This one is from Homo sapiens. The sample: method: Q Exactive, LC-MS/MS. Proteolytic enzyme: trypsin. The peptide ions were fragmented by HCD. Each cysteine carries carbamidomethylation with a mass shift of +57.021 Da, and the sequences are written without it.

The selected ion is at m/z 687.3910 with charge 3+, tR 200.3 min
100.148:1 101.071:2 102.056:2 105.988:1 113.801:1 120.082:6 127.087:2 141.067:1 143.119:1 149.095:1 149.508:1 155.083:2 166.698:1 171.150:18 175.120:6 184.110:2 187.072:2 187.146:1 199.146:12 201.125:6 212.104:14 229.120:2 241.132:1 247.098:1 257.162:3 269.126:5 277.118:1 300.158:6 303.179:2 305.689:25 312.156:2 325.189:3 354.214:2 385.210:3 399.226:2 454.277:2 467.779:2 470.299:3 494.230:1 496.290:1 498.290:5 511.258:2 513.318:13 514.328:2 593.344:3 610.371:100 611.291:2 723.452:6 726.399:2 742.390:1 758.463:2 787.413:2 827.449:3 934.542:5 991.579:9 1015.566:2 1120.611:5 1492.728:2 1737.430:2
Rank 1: VVEGILDTLEGPNIPPIQR, probability 0.99
Elemental formula: C92H154N24O29
Precursor mass error: +9.6 ppm
Intensity explained: 86%
Protein match: Protein YIPF3 (YIPF3, Q9GZM5)
Species: Homo sapiens
Neutral mass: 2059.151 Da
Residues the ladder does not order: E3-G4, L6-D7, P12-N13, P16-I17
Annotated peaks:
m/z 101.071: Imm-Q
m/z 102.056: Imm-E
m/z 127.087: int(GP-CO)
m/z 155.083: int(GP)
m/z 171.150: a2
m/z 175.120: y1
m/z 184.110: int(PN-CO)
m/z 187.072: int(EG)
m/z 199.146: b2
m/z 201.125: int(VE-CO)
m/z 212.104: int(PN)
m/z 229.120: int(VE)
m/z 257.162: y4++
m/z 269.126: int(GPN)
m/z 300.158: int(EGI)
m/z 303.179: y2
m/z 305.689: y5++
m/z 325.189: int(PNI)
m/z 385.210: b4
m/z 399.226: int(VEGI)
m/z 467.779: y8++
m/z 470.299: a5
m/z 496.290: y9++
m/z 498.290: b5
m/z 513.318: y4
m/z 593.344: y5-NH3
m/z 610.371: y5
m/z 723.452: y6
m/z 726.399: b7
m/z 827.449: b8
m/z 934.542: y8
m/z 991.579: y9
m/z 1120.611: y10